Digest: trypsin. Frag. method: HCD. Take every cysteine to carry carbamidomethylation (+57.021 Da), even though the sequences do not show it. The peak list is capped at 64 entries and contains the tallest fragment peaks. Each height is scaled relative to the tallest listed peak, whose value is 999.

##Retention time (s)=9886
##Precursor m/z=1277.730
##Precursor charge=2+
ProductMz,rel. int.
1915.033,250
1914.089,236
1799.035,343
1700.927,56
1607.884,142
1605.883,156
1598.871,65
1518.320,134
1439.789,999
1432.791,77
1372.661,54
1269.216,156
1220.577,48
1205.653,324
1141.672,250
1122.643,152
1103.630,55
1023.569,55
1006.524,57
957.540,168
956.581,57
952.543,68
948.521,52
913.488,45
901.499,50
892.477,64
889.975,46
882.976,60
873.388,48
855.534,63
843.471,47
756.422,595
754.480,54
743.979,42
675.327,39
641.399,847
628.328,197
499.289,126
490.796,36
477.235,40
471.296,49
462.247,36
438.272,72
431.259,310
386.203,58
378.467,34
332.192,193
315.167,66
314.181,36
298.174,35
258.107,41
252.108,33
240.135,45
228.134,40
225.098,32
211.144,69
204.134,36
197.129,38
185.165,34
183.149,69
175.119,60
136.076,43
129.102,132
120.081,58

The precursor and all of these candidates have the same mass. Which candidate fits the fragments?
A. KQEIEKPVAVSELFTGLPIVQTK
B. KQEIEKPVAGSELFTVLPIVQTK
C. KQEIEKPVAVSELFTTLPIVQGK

The answer is KQEIEKPVAVSELFTTLPIVQGK, option C. Count the b and y ions that match: 13 for A, 7 for B and 20 for C.

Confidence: confident, 99%
Fragment assignments: 120.08 (imm. F), 129.10 (y1-H2O), 183.15 (int. LP-CO), 197.13 (int. PV), 204.13 (y2), 211.14 (int. LP), 228.13 (int. VQ), 240.14 (b2-NH3), 258.11 (int. QE), 314.18 (y3-H2O), 315.17 (y3-NH3), 332.19 (y3), 386.20 (b3), 431.26 (y4), 438.27 (int. PIVQ), 477.24 (int. SELF), 499.29 (b4), 628.33 (b5), 641.40 (y6), 754.48 (y7), 756.42 (b6), 855.53 (y8), 892.48 (b16-NH3 2+), 948.52 (b17-H2O 2+), 952.54 (b8), 956.58 (y9), 957.54 (b17 2+), 1023.57 (b9), 1103.63 (y10), 1122.64 (b10), 1269.22 (prec-NH3 2+), 1432.79 (y13), 1598.87 (b14), 1799.04 (y17), 1914.09 (b17)